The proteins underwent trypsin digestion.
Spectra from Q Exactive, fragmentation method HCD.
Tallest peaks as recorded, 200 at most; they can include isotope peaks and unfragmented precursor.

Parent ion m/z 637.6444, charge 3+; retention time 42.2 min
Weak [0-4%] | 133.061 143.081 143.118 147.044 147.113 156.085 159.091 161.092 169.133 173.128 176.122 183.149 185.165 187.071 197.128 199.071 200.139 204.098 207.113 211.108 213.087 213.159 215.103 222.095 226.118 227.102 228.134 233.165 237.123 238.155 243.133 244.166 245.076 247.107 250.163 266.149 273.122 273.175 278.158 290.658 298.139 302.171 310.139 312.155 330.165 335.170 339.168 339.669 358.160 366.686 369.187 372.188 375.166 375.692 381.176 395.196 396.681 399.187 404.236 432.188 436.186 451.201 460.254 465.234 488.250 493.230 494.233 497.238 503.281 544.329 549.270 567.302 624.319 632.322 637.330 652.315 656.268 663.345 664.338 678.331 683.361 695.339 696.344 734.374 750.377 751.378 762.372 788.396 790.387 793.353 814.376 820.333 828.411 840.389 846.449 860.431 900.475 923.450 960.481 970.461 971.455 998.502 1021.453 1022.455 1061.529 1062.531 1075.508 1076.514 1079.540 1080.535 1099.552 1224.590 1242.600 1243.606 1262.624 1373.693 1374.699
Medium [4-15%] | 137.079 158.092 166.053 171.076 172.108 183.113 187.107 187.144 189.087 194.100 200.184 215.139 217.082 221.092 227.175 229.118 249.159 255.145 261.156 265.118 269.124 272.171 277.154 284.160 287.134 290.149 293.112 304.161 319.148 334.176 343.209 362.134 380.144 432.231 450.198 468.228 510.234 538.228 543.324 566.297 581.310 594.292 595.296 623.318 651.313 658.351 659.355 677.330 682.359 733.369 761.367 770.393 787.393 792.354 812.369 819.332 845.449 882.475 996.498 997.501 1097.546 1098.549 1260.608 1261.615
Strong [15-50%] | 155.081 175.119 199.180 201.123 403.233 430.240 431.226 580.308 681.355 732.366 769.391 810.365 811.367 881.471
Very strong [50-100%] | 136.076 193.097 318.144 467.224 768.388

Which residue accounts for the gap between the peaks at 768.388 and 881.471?
The spacing comes out at 113.083. That corresponds to leucine or isoleucine (L/I), residue mass 113.084.

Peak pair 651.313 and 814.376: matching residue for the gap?
Gap 163.063: tyrosine (Y), residue mass 163.063.

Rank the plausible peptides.
GYPGYLYTDLSTIYER [99%]

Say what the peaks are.
136.076 = Y immonium | 137.079 = Y immonium 13C | 155.081 = internal PG | 156.085 = internal PG 13C | 158.092 = y1-17 | 161.092 = internal ST-28 | 171.076 = internal ST-18 | 173.128 = internal LS-28 | 175.119 = y1 | 176.122 = y1 13C | 183.113 = internal LS-18 | 187.144 = internal TI-28 | 189.087 = internal ST | 193.097 = a2 | 194.100 = a2 13C | 197.128 = internal TI-18 | 199.071 = internal TD-18 | 201.123 = internal LS | 215.139 = internal TI | 217.082 = internal TD | 221.092 = b2 | 222.095 = b2 13C | 229.118 = internal DL | 237.123 = internal YT-28 | 247.107 = internal YT-18 | 249.159 = internal YL-28 | 250.163 = internal YL-28 13C | 265.118 = internal YT | 277.154 = internal YL | 278.158 = internal YL 13C | 284.160 = internal LST-18 | 287.134 = y2-17 | 290.149 = a3 | 290.658 = y4^2 | 293.112 = internal YE | 302.171 = internal LST | 304.161 = y2 | 312.155 = internal TDL-18 | 318.144 = b3 | 319.148 = b3 13C | 330.165 = internal TDL | 334.176 = internal GYL | 362.134 = internal YTD-18 | 375.166 = b4 | 375.692 = y6-18^2 | 380.144 = internal YTD | 431.226 = internal PGYL | 432.231 = internal PGYL 13C | 450.198 = y3-17 | 451.201 = y3-17 13C | 465.234 = internal STIY | 467.224 = y3 | 468.228 = y3 13C | 493.230 = internal LYTD | 494.233 = internal LYTD 13C | 497.238 = internal GYLY | 510.234 = a5 | 538.228 = b5 | 580.308 = y4 | 581.310 = y4 13C | 594.292 = internal PGYLY | 595.296 = internal PGYLY 13C | 623.318 = a6 | 624.319 = a6 13C | 651.313 = b6 | 652.315 = b6 13C | 663.345 = y5-18 | 681.355 = y5 | 682.359 = y5 13C | 683.361 = y5 13C2 | 695.339 = internal PGYLYT | 696.344 = internal PGYLYT 13C | 750.377 = y6-18 | 751.378 = y6-18 13C | 768.388 = y6 | 769.391 = y6 13C | 770.393 = y6 13C2 | 814.376 = b7 | 881.471 = y7 | 882.475 = y7 13C | 996.498 = y8 | 997.501 = y8 13C | 998.502 = y8 13C2 | 1079.540 = y9-18 | 1097.546 = y9 | 1098.549 = y9 13C | 1099.552 = y9 13C2 | 1242.600 = y10-18 | 1243.606 = y10-18 13C | 1260.608 = y10 | 1261.615 = y10 13C | 1262.624 = y10 13C2 | 1373.693 = y11 | 1374.699 = y11 13C